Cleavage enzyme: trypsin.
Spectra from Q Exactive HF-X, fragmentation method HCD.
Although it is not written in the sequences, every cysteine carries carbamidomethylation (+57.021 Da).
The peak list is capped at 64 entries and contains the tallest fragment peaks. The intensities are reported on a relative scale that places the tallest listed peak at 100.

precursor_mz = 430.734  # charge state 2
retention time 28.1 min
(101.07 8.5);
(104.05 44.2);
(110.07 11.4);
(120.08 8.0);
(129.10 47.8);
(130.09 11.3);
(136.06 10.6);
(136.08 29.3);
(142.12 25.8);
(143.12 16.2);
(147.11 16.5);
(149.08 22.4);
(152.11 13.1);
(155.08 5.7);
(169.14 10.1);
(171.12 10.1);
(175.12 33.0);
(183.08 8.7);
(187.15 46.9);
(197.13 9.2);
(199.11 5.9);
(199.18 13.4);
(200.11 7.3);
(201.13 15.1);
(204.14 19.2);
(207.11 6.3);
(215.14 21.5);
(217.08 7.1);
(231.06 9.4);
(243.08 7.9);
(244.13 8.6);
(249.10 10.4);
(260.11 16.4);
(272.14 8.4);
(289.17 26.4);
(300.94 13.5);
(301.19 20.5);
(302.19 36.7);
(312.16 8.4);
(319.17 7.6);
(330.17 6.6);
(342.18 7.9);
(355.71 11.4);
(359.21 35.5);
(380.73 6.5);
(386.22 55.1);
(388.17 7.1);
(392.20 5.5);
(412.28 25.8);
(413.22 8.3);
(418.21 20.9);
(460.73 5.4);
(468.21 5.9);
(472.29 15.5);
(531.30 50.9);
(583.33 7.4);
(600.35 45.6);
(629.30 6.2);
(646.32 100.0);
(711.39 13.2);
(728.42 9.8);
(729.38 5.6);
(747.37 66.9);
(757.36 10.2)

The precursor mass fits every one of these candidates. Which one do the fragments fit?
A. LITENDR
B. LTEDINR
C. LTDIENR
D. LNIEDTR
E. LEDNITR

C, peptide LTDIENR. For the b and y ions, the match counts are 2 for A, 5 for B, 8 for C, 2 for D and 2 for E.

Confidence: 99%
Fragment assignments: y1 175.12, a2 187.15, b2-18 197.13, b2 215.14, y2-17 272.14, y2 289.17, b3-18 312.16, b3 330.17, y3 418.21, y4 531.30, y5-17 629.30, y5 646.32, y6 747.37
Probably mixed in: MQQIPSR, charge 2, m/z 430.23; its peaks: b2 260.11, y3 359.21, b3 388.17, y4 472.29, y5 600.35, y6 728.42